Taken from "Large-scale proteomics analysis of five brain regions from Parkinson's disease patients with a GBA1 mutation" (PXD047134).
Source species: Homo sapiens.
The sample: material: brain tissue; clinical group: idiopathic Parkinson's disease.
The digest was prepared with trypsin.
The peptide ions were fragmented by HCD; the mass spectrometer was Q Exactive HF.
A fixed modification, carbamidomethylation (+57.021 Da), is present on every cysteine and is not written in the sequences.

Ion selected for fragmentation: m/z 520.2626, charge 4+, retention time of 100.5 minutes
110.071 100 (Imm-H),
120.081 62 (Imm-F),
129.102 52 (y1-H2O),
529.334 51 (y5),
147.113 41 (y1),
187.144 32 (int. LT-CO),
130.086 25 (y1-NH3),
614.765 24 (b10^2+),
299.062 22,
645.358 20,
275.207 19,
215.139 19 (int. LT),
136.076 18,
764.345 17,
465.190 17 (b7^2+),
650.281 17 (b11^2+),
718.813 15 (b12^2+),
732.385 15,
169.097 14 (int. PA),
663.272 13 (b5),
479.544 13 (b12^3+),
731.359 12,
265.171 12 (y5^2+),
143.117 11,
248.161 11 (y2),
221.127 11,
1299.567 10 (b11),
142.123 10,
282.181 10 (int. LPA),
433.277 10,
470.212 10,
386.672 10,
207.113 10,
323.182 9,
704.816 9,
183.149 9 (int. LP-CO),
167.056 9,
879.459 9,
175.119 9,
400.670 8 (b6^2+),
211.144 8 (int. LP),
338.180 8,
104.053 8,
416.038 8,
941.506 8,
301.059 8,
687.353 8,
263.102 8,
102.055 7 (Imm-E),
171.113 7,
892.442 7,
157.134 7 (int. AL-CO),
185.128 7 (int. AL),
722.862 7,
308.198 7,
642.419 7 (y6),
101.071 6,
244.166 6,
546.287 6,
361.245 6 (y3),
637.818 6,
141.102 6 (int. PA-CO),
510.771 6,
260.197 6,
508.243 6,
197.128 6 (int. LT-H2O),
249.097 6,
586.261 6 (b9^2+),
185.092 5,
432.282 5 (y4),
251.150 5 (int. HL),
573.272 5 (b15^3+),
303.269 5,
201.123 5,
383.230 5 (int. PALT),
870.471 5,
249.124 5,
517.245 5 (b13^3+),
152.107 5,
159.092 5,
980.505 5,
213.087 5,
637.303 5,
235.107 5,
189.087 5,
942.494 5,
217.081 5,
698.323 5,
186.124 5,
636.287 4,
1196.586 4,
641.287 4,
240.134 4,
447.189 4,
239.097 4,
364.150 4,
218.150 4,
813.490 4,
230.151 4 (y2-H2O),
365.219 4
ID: DRFEDHEIEGAHLPALTK [near certain]
Modifications: none; Theoretical neutral mass: 2077.0229 Da; Precursor mass error: -0.8 ppm; Share of listed intensity explained: 57%; Bond coverage: 12 of 17; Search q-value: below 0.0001; Stretches of unproven order: D1-D5, I8-E9